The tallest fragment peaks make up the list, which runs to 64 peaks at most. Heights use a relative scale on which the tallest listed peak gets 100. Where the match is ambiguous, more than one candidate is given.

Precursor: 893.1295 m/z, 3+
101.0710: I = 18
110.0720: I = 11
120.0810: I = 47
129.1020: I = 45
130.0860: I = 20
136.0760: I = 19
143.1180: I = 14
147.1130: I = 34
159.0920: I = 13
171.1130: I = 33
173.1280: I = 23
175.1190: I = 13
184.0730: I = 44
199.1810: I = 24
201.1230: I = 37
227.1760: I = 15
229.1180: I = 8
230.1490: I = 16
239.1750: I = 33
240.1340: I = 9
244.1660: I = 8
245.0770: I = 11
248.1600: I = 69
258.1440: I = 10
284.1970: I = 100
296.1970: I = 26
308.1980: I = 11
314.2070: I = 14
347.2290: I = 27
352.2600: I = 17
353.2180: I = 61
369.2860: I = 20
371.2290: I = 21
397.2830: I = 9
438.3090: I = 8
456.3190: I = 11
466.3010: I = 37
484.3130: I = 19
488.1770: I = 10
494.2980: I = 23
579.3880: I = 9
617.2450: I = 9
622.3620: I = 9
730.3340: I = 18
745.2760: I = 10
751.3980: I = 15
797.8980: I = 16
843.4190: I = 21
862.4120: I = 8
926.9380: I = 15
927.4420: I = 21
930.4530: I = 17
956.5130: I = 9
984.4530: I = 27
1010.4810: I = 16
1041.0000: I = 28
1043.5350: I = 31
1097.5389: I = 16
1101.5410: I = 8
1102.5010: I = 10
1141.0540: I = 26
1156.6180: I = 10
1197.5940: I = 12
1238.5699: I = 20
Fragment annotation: y1 +K at 147.1130, y2 +T at 248.1600, y3 +V at 347.2290, y4 +F at 494.2980, y5 +Q at 622.3620, y6 +E at 751.3980, y9 +GSD at 1010.4810, y11 +PM at 1238.5699, y14++ +SRL at 797.8980, y15++ +E at 862.4120, y16++ +E at 926.9380, y17++ +D at 984.4530, y18++ +L at 1041.0000, y19++ +L at 1097.5389, y20++ +S at 1141.0540, y21++ +L at 1197.5940, b2 +LG at 171.1130, b3 +I at 284.1970, b4 +L at 397.2830, b5 +S at 484.3130, y1-H2O at 129.1020, y1-NH3 at 130.0860, y2-H2O at 230.1490, b5-H2O at 466.3010, b6-H2O at 579.3880, a2 at 143.1180, a4 at 369.2860, a5 at 456.3190, LS-CO internal at 173.1280, IL-CO internal at 199.1810, LS internal at 201.1230, IL internal at 227.1760, LD internal at 229.1180, DE internal at 245.0770, ILS-H2O internal at 296.1970, ILS internal at 314.2070, GILS internal at 371.2290, Imm-Q at 101.0710, Imm-F at 120.0810, y16++ isotope at 927.4420
Potential peptides:
  LGILSLLDEESRLPMGSDEQFVTK - confident
Calculated monoisotopic mass: 2676.3680 Da | Error: -0.5 ppm | Share of listed intensity explained: 70% | Bonds covered: 17 of 23 | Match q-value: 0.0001 | Source protein: Myosin-2 (NCU01440, V5INB2) | Position in protein: 522-545 | Order not shown by the fragments: L1-G2, S11-L13, P14-M15, G16-D18

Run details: Organism of origin: Neurospora crassa. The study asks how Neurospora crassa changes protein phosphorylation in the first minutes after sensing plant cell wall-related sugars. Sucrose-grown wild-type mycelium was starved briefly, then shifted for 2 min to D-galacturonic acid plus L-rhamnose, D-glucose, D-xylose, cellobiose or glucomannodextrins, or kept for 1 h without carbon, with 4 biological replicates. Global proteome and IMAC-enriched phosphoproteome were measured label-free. Sample details: strain: FGSC 2489; genotype: wild type; medium: Vogel's salts, pre-grown on 2% sucrose; treatment: glucomannodextrins; dose: 2 mM; time: 2 minute. Proteolysis was carried out with trypsin. The spectra were recorded on Q Exactive.